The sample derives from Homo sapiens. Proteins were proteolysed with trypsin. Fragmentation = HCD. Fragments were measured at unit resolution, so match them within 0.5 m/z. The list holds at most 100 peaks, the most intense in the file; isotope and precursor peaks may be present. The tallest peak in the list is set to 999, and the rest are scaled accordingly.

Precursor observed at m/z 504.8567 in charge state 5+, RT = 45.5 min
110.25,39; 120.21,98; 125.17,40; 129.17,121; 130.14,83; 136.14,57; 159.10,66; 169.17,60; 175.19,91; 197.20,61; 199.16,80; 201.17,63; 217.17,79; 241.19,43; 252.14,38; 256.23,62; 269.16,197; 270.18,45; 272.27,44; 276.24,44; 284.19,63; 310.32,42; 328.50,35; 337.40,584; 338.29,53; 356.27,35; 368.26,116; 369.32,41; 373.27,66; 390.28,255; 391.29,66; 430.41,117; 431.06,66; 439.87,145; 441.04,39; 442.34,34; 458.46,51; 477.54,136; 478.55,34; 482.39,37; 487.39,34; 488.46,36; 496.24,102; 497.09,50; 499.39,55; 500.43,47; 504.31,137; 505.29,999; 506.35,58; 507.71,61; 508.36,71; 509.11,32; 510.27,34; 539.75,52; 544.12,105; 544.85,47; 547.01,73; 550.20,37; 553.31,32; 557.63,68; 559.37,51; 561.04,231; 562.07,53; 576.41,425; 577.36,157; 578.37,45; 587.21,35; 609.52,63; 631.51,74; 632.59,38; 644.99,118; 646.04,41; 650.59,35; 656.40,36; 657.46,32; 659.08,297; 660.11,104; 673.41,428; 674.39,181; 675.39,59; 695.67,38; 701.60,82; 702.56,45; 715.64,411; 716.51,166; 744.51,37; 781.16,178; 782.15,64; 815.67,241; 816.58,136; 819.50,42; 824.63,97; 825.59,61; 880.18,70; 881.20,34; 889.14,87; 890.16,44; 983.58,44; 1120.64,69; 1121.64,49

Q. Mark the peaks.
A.
175.19  y1 +R
276.24  y2 +T
390.28  y3 +N
576.41  y4 +W
673.41  y5 +P
337.40  y5 2+
744.51  y6 +A
269.16  b2 +MH
368.26  b3 +V
496.24  b4 +K
983.58  b9
1120.64  b10 +H
561.04  b10 2+
609.52  b11 2+ +P
659.08  b12 2+ +V
715.64  b13 2+ +L
781.16  b14 2+ +M
824.63  b15 2+ +S
889.14  b16 2+ +E
559.37  y4-NH3
656.40  y5-NH3
815.67  b15-H2O 2+
880.18  b16-H2O 2+
241.19  a2
110.25  Imm-H
159.10  Imm-W
369.32  b3 isotope
391.29  y3 isotope
577.36  y4 isotope
674.39  y5 isotope
1121.64  b10 isotope

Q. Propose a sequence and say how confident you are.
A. MHVKSEASLHPVLMSEAPWNTR
Estimated confidence: 99%
Other contenders: n/a

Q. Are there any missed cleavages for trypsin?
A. The peptide has 1, after K4.

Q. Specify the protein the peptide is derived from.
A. Actin-like protein 6A (ACTL6A, O96019), residues 109 to 130.

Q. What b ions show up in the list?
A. b2, b3, b4, b9, b10, b11, b12, b13, b14, b15 and b16.